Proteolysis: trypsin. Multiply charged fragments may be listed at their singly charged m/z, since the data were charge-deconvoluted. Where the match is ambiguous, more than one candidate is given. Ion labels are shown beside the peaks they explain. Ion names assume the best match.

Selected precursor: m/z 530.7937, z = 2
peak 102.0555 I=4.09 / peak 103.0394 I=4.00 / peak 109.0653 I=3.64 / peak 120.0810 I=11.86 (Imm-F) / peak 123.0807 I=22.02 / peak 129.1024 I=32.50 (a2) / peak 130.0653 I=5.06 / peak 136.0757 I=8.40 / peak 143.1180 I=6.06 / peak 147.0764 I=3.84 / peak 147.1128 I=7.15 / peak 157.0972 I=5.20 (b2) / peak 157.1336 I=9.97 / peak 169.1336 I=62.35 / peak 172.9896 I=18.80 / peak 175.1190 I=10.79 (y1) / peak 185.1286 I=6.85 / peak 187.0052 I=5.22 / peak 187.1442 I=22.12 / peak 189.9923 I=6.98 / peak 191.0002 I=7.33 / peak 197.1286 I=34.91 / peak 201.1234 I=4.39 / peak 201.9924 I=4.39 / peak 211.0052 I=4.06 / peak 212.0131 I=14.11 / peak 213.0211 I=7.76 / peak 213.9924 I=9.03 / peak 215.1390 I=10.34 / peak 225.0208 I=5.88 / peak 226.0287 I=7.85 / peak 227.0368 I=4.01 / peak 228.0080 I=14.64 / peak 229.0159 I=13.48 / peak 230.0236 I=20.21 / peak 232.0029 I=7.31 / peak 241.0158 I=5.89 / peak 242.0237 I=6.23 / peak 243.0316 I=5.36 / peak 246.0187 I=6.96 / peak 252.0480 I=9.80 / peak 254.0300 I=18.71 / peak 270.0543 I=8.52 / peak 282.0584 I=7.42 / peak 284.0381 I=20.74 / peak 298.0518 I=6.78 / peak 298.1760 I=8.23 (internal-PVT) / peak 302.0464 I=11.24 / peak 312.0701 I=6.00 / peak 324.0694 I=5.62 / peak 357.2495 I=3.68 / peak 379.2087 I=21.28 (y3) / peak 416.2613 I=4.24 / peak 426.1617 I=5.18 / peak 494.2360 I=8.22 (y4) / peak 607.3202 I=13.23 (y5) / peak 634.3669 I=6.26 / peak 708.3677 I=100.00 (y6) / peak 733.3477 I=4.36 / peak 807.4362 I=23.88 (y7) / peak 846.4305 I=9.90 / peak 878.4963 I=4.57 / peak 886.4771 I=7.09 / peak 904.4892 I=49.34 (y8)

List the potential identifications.
GVPVTLDGFR
Assignment confidence: 99%

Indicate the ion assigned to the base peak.
Peak m/z 708.3677 -> y6: the last 6 residues (TLDGFR), charge 1+.